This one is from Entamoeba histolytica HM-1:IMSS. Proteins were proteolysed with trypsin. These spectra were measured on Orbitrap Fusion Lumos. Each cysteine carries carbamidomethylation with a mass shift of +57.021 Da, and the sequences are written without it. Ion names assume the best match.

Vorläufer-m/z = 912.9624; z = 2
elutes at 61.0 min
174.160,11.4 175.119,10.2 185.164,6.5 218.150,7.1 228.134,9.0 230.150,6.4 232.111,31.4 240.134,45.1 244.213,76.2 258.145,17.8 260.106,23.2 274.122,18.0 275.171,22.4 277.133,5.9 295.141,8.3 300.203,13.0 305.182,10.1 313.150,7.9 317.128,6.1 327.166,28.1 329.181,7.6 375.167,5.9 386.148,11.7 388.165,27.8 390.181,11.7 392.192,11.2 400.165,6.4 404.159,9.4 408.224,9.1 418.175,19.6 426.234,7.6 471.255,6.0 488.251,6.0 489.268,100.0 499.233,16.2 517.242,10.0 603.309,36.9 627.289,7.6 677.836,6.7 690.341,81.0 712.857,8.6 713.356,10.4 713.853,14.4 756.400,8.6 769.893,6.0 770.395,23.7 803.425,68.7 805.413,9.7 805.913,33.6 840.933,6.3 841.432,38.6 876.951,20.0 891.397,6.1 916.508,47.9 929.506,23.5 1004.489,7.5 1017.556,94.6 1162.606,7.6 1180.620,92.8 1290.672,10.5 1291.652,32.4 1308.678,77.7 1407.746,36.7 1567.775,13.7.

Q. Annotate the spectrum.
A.
218.150 → y2 +AK
305.182 → y3 +S
489.268 → y5 +PS
603.309 → y6 +N
690.341 → y7 +S
803.425 → y8 +I
916.508 → y9 +I
1017.556 → y10 +T
1180.620 → y11 +Y
1308.678 → y12 +Q
1407.746 → y13 +V
1567.775 → y14 +C
840.933 → y15(2+) +I
258.145 → b3 +GSI
418.175 → b4 +C
517.242 → b5 +V
471.255 → y5-18
1162.606 → y11-18
1290.672 → y12-18
1291.652 → y12-17
240.134 → b3-18
400.165 → b4-18
499.233 → b5-18
627.289 → b6-18
891.397 → b8-18
1004.489 → b9-18
230.150 → a3
390.181 → a4
228.134 → internal-VQ
232.111 → internal-CV-28
260.106 → internal-CV
274.122 → internal-IC
388.165 → internal-CVQ

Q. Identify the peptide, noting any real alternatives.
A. GSICVQYTIISNPSSAK 99%

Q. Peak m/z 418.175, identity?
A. Assignment for m/z 418.175: b4, i.e. the first 4 residues (GSIC), charge 1+.

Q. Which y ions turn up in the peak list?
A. y2, y3, y5, y6, y7, y8, y9, y10, y11, y12, y13, y14 and y15.